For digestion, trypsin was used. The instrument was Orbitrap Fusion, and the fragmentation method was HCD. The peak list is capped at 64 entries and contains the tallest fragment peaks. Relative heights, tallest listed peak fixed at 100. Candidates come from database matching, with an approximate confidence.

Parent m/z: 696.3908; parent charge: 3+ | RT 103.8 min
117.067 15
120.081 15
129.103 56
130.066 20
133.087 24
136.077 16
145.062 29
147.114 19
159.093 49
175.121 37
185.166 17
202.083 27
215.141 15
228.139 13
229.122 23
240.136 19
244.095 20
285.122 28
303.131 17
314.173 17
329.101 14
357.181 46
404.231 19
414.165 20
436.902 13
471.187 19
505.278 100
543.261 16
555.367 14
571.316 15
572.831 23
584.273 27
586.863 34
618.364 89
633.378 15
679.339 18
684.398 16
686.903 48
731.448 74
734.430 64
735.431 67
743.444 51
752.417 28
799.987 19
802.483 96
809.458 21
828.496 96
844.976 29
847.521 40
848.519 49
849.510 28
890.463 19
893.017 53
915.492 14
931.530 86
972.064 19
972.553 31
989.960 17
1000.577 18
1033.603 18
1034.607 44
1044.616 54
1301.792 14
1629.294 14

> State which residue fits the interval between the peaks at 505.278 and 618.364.
Between the peaks lies a gap of 113.086, matching leucine or isoleucine (L/I), for which the residue mass is 113.084.

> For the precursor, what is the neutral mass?
Take the m/z, subtract 1.00728, multiply what remains by 3, and you get 2086.151 Da.

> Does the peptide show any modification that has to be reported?
No, there is none to report.

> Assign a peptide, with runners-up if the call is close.
1. SGGTEGLLAEKLEALITQTR - confident

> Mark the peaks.
mz,ion
117.07,a2
145.06,b2
175.12,y1
202.08,b3
215.14,IT internal
285.12,b4-H2O
303.13,b4
314.17,LAE internal
404.23,y3
414.17,b5-H2O
471.19,b6-H2O
505.28,y4
584.27,b7-H2O
586.86,y10 2+
618.36,y5
686.90,y12 2+
731.45,y6
734.43,y13-H2O 2+
743.44,y13 2+
799.99,y14 2+
802.48,y7
828.50,y15 2+
893.02,y16 2+
931.53,y8
972.06,y18 2+
1000.58,y19 2+
1044.62,y9
Another precursor seems to contribute: LDQWLTTMLLR, charge 2, m/z 695.39; its peaks: b2 229.12, b3 357.18, b4 543.26, y5 633.38, y7 847.52, y8 1033.60